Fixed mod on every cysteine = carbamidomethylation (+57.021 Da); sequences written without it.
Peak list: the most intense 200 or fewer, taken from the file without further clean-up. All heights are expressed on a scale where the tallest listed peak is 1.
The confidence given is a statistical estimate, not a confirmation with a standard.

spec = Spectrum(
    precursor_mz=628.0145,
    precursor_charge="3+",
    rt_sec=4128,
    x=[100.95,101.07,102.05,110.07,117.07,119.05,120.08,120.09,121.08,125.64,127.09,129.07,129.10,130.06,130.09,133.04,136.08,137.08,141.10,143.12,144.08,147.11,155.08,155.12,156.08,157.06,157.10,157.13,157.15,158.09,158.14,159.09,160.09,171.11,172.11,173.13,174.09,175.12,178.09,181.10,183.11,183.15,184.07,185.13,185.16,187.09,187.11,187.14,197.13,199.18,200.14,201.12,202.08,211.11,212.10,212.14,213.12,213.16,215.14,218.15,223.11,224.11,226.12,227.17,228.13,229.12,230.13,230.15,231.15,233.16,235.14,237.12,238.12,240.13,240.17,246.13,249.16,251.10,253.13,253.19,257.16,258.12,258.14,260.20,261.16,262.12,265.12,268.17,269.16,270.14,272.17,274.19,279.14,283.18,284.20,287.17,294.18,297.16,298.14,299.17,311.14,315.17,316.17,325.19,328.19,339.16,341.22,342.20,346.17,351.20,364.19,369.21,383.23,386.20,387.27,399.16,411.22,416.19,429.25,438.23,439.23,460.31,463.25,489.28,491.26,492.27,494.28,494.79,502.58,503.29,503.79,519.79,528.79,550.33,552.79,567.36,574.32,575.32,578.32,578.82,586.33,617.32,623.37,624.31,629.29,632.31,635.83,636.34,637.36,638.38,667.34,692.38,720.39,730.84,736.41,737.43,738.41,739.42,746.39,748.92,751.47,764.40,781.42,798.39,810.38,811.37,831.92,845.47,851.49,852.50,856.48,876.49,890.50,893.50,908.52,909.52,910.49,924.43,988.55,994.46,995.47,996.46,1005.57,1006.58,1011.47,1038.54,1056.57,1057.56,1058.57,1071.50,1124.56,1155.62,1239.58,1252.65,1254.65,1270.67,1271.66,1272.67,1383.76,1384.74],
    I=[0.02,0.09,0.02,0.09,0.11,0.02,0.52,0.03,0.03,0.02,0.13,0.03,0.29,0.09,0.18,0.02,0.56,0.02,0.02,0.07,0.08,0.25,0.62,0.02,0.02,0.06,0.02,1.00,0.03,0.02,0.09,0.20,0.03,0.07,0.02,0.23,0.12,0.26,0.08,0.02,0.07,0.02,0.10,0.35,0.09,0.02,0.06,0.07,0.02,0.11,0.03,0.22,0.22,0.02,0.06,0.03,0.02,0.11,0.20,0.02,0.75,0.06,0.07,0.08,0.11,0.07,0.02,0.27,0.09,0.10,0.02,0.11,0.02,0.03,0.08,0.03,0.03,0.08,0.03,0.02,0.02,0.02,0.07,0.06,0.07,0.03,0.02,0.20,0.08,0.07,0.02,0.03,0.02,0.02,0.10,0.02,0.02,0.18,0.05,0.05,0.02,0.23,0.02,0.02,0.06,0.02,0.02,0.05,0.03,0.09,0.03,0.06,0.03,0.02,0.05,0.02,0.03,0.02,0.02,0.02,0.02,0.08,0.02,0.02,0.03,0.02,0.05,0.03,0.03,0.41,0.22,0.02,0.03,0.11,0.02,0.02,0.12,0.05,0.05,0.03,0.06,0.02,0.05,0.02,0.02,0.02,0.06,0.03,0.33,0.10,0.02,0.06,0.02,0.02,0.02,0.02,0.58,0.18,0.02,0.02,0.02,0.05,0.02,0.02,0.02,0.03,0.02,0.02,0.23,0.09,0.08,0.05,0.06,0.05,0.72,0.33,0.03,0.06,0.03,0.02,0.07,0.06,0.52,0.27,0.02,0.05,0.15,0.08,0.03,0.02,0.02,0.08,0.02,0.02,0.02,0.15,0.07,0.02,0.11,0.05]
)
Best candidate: TLGNIKSYPGLTSYLVR
ID confidence: probable, 90%
Alternatives: none in contention
Modifications: none | Monoisotopic mass: 1881.0360 Da | Matched intensity: 32% | Backbone bonds with an ion: 12 of 16 | Source protein: Neutrophil gelatinase-associated lipocalin (LCN2, P80188) | Residues: 113-129 | Species: Homo sapiens | Peptide ends: one end was not made by the enzyme
Fragment matches: 175.12 -> y1 | 274.19 -> y2 | 387.27 -> y3 | 550.33 -> y4 | 637.36 -> y5 | 738.41 -> y6 | 851.49 -> y7 | 908.52 -> y8 | 1005.57 -> y9 | 503.29 -> y9++ | 1383.76 -> y12 | 748.92 -> y13++ | 215.14 -> b2 | 386.20 -> b4 | 158.09 -> y1-NH3 | 257.16 -> y2-NH3 | 988.55 -> y9-NH3 | 494.28 -> y9-H2O++ | 197.13 -> b2-H2O | 187.14 -> a2 | 268.17 -> internal-PGL | 346.17 -> internal-SYL-H2O | 364.19 -> internal-SYL | 369.21 -> internal-PGLT | 136.08 -> immonium Y | 137.08 -> immonium Y M+1 | 494.79 -> y9-H2O++ M+1 | 503.79 -> y9++ M+1 | 739.42 -> y6 M+1 | 852.50 -> y7 M+1 | 909.52 -> y8 M+1 | 1006.58 -> y9 M+1

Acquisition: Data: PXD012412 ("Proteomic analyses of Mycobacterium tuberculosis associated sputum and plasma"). Organisms in this study: Mycobacterium tuberculosis and Homo sapiens. Recorded for this sample: extract: FASP tryptic digest. The protease used was trypsin. Mass spectrometer Q Exactive, fragmentation HCD.